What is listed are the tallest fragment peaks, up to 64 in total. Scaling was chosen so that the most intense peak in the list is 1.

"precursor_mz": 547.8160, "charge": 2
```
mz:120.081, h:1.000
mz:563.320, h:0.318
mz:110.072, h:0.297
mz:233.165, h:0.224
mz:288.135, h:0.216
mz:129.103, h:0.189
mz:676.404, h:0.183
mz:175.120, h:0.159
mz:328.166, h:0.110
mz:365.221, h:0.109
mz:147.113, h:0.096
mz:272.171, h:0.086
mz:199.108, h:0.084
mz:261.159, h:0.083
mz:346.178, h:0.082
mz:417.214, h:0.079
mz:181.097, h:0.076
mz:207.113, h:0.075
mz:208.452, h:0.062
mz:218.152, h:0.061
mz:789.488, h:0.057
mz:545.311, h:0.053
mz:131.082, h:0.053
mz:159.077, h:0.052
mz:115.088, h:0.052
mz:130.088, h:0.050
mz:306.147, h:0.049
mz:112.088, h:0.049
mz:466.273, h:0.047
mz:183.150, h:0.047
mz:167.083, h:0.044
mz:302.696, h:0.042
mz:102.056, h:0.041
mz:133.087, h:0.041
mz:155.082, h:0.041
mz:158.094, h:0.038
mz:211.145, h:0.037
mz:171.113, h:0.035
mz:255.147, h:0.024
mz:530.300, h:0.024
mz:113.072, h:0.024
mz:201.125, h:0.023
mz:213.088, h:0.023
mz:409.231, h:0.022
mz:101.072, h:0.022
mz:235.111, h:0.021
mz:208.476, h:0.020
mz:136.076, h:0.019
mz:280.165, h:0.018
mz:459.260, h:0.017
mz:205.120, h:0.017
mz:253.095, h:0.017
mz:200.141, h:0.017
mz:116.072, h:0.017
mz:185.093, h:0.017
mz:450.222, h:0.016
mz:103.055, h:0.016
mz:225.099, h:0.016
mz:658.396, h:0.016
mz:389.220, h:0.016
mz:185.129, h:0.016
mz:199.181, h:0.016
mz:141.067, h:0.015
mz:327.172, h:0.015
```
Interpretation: ASFILPTFAK, near certain
Formula: C54H83N11O13
Theoretical neutral mass: 1093.6172 Da
Mass error: +0.2 ppm
Explained intensity: 71%
Source protein: Spermidine synthase (spe-3, Q9Y8H7)
Position in protein: 278-287
Protein's organism: Neurospora crassa
Precursor neutral mass: 1093.617 Da
Residues the ladder does not order: A1-S2
Interpreted peaks: 120.08 imm(F), 129.10 y1-H2O, 130.09 y1-NH3, 131.08 a2, 141.07 b2-H2O, 147.11 y1, 159.08 b2, 171.11 internal PT-CO, 181.10 internal PT-H2O, 183.15 internal LP-CO, 199.11 internal PT, 200.14 y2-H2O, 201.13 y2-NH3, 211.15 internal LP, 218.15 y2, 233.17 internal FI-CO, 261.16 internal FI, 288.14 b3-H2O, 306.15 b3, 328.17 internal PTF-H2O, 346.18 internal PTF, 365.22 y3, 417.21 internal PTFA, 459.26 internal LPTF, 466.27 y4, 545.31 y5-H2O, 563.32 y5, 658.40 y6-H2O, 676.40 y6, 789.49 y7

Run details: The sample originates from Neurospora crassa. Conditions of this sample: strain: FGSC 2489; genotype: wild type; medium: Vogel's salts, pre-grown on 2% sucrose; treatment: D-glucose; dose: 2 mM; time: 2 minute; extract: IMAC phosphopeptide enrichment. The digest was prepared with trypsin. Note that the instrument was Q Exactive.